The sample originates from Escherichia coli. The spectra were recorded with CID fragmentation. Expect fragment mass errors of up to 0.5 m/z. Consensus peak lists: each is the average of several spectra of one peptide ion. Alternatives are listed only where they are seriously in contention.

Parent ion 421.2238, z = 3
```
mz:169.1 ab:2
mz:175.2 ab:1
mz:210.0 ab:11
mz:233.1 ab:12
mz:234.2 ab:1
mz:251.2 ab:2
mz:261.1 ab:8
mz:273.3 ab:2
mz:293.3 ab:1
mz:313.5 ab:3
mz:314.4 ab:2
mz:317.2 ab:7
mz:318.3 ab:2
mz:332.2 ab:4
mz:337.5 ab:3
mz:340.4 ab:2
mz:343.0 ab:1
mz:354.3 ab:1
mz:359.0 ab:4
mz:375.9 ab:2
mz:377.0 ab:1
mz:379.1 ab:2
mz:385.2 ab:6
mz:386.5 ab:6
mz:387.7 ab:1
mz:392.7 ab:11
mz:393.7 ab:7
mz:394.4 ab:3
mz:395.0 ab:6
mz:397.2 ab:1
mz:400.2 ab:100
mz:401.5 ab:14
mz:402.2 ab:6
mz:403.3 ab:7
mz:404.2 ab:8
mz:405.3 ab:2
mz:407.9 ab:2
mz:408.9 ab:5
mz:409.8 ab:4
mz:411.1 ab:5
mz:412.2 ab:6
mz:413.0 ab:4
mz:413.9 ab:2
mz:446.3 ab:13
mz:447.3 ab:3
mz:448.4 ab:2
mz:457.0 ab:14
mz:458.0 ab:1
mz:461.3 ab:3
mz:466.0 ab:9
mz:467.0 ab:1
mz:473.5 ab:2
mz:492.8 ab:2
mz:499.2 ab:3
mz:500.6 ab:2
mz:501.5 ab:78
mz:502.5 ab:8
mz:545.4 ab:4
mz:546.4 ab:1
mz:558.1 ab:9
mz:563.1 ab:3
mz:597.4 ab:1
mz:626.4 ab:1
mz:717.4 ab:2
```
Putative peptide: M[Oxidation]LAEQKVEAAR
Confidence: high, 99%
Runners-up: none close
Mods: oxidation on M1
Formula: C52H92N16O18S
Share of listed intensity explained: 67%
Residues the ladder does not order: Q5-K6, A9-R11
Fragment assignments: 233.1 = a2 | 261.1 = b2 | 273.3 = y5^2 | 317.2 = y3 | 332.2 = b3 | 392.7 = y7-NH3^2 or y7-H2O^2 | 400.2 = b7-H2O^2 or b7-NH3^2 | 401.5 = y7^2 | 408.9 = b7^2 | 446.3 = y4 | 447.3 = y4 isotope | 457.0 = y8-H2O^2 | 461.3 = b4 | 466.0 = y8^2 | 501.5 = y9^2 | 545.4 = y5 | 546.4 = y5 isotope | 558.1 = y10^2